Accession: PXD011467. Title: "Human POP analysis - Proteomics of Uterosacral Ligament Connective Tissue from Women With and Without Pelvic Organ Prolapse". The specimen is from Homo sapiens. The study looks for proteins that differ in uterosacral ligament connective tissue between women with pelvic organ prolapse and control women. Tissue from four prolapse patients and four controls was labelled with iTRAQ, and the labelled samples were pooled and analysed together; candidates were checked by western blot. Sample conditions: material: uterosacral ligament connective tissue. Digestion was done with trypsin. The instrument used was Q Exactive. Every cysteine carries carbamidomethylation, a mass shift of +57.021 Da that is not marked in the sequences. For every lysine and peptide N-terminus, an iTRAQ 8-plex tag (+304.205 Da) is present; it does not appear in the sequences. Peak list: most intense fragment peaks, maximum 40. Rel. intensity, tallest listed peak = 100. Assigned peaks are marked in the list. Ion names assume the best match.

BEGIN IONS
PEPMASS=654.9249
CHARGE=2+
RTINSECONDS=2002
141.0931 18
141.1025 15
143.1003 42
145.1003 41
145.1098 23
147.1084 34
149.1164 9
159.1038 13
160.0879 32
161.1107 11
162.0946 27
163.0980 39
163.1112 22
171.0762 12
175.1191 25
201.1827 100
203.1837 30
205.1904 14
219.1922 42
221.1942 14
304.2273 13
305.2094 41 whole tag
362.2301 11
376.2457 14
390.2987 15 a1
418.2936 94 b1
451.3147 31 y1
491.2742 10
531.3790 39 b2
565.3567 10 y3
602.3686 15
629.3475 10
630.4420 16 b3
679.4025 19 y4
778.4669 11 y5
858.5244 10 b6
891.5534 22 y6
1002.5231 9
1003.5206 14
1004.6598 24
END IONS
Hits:
- IIVNGGK	40%
- IINVGGK	35%
- something else	25%